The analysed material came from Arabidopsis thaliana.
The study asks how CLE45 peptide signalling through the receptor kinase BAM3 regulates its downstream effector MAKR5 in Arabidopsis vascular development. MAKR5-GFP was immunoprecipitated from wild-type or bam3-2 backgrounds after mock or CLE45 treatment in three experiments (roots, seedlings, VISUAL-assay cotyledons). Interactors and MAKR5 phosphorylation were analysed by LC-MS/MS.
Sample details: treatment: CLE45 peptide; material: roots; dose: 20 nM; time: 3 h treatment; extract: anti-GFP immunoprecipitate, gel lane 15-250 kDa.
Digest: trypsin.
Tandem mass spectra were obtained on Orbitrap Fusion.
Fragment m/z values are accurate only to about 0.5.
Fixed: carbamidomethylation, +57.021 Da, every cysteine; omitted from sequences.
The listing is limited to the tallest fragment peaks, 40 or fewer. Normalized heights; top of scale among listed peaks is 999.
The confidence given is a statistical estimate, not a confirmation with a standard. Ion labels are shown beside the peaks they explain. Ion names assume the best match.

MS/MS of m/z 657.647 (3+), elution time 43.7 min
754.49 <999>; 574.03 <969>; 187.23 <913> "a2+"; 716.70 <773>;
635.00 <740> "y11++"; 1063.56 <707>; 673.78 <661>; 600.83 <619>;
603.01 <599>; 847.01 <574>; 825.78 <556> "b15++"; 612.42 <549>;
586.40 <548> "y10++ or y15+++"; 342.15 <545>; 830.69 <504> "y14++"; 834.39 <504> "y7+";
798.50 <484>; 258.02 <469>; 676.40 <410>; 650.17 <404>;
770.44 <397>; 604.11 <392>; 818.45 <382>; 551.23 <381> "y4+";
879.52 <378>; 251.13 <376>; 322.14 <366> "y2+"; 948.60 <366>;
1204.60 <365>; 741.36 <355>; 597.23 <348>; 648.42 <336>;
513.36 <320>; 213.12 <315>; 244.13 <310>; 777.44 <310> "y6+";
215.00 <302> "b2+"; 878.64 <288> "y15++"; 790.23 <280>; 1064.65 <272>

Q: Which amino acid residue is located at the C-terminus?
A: Arginine, R.

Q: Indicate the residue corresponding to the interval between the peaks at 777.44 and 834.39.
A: For a gap of 56.95, the match is glycine (G), with residue mass 57.02.

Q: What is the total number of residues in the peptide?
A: The peptide has 17 residues.

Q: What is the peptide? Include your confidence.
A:
1. TLPDEFPEAHGLINDM[Oxidation]R, probability 99%

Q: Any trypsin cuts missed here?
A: None present.

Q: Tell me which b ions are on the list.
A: b2 and b15.